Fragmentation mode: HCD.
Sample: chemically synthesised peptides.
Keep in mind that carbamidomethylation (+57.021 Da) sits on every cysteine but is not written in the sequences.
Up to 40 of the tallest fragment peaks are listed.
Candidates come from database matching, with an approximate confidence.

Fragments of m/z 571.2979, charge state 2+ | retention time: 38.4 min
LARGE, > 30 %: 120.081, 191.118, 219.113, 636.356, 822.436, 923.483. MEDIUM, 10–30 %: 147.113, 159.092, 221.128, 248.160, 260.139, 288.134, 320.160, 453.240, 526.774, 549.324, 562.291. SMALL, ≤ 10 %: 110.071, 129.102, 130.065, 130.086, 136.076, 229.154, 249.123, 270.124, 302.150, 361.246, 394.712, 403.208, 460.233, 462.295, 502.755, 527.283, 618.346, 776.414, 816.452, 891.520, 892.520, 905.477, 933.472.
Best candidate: AFTWSSTLTK
Estimated probability: 99%
Elemental formula: C53H80N12O16 | Theoretical neutral mass: 1140.5815 Da | Error: -0.2 ppm | Explained intensity: 89% | Backbone bonds with an ion: 8 of 9 | Observed mass: 1140.581 Da | Residues the ladder does not order: A1-F2
Assignments: 120.081 imm(F); 129.102 y1-H2O; 130.086 y1-NH3; 147.113 y1; 159.092 imm(W); 191.118 a2; 219.113 b2; 221.128 internal FT-CO; 248.160 y2; 249.123 internal FT; 260.139 internal TW-CO; 270.124 internal TW-H2O; 288.134 internal TW; 302.150 b3-H2O; 320.160 b3; 361.246 y3; 403.208 y7-NH3++; 453.240 y8-H2O++; 462.295 y4; 526.774 y9-H2O++; 549.324 y5; 562.291 precursor-H2O++; 618.346 y6-H2O; 636.356 y6; 822.436 y7; 905.477 y8-H2O; 923.483 y8